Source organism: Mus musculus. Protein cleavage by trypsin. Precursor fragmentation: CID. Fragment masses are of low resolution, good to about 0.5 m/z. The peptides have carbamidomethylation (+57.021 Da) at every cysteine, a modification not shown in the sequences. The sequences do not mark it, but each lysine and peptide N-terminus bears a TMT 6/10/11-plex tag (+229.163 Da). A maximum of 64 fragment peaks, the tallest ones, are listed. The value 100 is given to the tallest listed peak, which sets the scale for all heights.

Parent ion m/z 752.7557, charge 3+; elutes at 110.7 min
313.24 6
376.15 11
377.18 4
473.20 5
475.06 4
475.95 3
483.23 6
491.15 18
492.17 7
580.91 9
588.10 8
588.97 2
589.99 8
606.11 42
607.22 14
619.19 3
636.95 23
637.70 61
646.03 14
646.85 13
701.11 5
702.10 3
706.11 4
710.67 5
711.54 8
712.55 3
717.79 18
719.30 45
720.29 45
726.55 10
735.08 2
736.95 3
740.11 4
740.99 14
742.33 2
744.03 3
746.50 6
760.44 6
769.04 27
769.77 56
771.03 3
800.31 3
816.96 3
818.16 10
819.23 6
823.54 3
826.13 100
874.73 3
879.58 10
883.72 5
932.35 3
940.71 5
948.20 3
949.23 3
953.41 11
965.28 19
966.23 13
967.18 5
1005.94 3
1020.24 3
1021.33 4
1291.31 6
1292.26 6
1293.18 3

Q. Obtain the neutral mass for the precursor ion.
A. Computed: 2255.245 Da. Method: (m/z − 1.00728) × 3.

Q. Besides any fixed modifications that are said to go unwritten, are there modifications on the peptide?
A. Nope.

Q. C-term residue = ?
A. Residue: lysine (K).

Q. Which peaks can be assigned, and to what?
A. {"y1": 376.15, "y2": 491.15, "y3": 606.11, "y4": 719.30, "y5": 818.16, "y6": 965.28, "y6++": 483.23, "b3": 619.19, "b13++": 769.77, "b14++": 826.13, "y2-H2O": 473.20, "y3-H2O": 588.10, "y5-H2O": 800.31, "b10-H2O++": 580.91, "b11++ or y10-NH3++": 646.03, "y1 13C": 377.18, "y2 13C": 492.17, "y3-H2O 13C": 588.97, "y3 13C": 607.22, "y6 13C": 966.23}

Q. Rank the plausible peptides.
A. YILSGEGAGTIFVIDDK (confidence 99%)

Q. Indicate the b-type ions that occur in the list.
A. b3, b13 and b14.

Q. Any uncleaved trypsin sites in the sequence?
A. Missed cleavages: none.

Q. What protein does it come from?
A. Cadherin-11 (Cdh11, P55288), residues 90 to 106; it is shared, with other genes numbering 1.